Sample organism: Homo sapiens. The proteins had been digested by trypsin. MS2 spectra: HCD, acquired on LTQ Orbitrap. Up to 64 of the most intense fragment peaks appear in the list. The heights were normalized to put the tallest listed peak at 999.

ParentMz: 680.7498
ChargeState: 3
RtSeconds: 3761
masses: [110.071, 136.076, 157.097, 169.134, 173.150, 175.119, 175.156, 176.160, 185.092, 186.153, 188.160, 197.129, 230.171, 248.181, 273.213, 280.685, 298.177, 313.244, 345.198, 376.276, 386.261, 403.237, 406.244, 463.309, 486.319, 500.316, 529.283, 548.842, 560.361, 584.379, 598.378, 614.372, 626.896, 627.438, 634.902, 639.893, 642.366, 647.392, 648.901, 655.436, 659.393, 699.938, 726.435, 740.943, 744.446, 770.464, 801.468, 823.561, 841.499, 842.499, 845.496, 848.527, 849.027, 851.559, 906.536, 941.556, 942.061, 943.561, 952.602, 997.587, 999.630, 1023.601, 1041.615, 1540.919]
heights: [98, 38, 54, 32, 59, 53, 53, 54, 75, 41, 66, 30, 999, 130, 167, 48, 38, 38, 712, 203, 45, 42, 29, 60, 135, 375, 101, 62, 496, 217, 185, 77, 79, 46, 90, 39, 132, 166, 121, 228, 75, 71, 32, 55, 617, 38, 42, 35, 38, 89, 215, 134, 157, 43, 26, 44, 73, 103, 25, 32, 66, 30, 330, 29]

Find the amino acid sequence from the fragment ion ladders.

The 3+ precursor at m/z 680.7498 corresponds to a neutral mass of 2039.228 Da.

In the y series, reading runs from the C-terminus and begins at water plus a proton (19.018):
y1 376.276: +357.258 = K(+229.16)
y2 463.309: +87.033 = S
y3 560.361: +97.052 = P
y4 647.392: +87.031 = S
y5 744.446: +97.054 = P
y6 845.496: +101.050 = T
y8 1041.615: +196.119 = a gap consistent with P + V
Delta (MH+ - last y): 998.62 = a stretch that the mass alone does not identify

Stepping through the b ions from the N-terminus, beginning from a proton (1.007):
b1 345.198: +344.191 = D with the terminal +229.16
b3 529.283: +184.085 = a gap consistent with P + S
b4 642.366: +113.083 = L/I
b5 999.630: +357.264 = K(+229.16)

What the steps support is [TMT6plex]-D(184.085 Da)LK[TMT6plex](196.119 Da)TPSPSK[TMT6plex]; they leave the rest open. Read L as L or I.

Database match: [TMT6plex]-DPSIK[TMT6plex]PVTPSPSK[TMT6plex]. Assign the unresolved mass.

184.085 Da is PS, whose residues add up to 184.085.
196.119 Da is PV, whose residues add up to 196.121.
Calculated mass 2039.224 Da; observed 2039.228 Da.

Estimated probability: 0.99
Ion assignments: 157.097 -> PS-CO internal; 169.134 -> PV-CO internal; 185.092 -> PS internal; 197.129 -> PV internal; 230.171 -> intact tag; 280.685 -> y3++; 298.177 -> PSI internal; 345.198 -> b1; 376.276 -> y1; 463.309 -> y2; 500.316 -> b5++; 529.283 -> b3; 548.842 -> b6++; 560.361 -> y3; 598.378 -> b7++; 614.372 -> a4; 639.893 -> b8-H2O++; 642.366 -> b4; 647.392 -> y4; 648.901 -> b8++; 655.436 -> PSIK[TMT6plex] internal; 699.938 -> y9++; 726.435 -> y5-H2O; 740.943 -> b10++; 744.446 -> y5; 845.496 -> y6; 848.527 -> y12++; 849.027 -> y12++ isotope; 851.559 -> PSIK[TMT6plex]PV internal; 999.630 -> b5; 1023.601 -> y8-H2O; 1041.615 -> y8